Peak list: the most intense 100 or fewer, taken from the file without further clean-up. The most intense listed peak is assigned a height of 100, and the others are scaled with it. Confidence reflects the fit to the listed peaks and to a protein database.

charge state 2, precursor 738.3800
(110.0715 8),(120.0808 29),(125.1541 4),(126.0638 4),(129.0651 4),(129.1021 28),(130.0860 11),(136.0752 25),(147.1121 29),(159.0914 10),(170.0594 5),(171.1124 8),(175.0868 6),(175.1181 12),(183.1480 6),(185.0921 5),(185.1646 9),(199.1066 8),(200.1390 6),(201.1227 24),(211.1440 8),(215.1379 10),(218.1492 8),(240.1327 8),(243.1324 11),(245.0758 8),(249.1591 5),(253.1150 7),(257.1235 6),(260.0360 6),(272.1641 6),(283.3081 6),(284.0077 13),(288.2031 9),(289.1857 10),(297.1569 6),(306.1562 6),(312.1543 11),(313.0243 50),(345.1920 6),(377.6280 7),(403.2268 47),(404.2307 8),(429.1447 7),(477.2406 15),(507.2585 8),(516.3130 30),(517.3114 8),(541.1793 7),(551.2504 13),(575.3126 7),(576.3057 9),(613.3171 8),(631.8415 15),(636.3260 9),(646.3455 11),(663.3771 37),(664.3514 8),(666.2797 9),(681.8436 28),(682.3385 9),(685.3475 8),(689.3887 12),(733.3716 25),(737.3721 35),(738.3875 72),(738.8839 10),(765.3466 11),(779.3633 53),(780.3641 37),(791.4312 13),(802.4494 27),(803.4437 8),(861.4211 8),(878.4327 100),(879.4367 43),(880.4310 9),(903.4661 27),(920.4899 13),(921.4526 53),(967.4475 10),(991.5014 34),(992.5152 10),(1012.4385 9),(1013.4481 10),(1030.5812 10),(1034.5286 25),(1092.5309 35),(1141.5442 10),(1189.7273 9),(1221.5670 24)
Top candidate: [+43.0058]-VLEGNEQFINAAK
Match confidence: 99%
Chemical formula: C64H102N18O22
Intensity explained: 25%
Neutral mass: 1474.745 Da
Peak annotations: 120.08 imm F, 129.10 y1-18, 130.09 y1-17, 147.11 y1, 200.14 y2-18, 201.12 y2-17, 218.15 y2, 257.12 int NAA, 272.16 y3-17, 289.19 y3, 403.23 y4, 404.23 y4 M+1, 516.31 y5, 517.31 y5 M+1, 646.35 y6-17, 663.38 y6, 791.43 y7, 903.47 y8-17, 920.49 y8, 1034.53 y9

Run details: Source species: Homo sapiens. MS2 fragmentation method: HCD.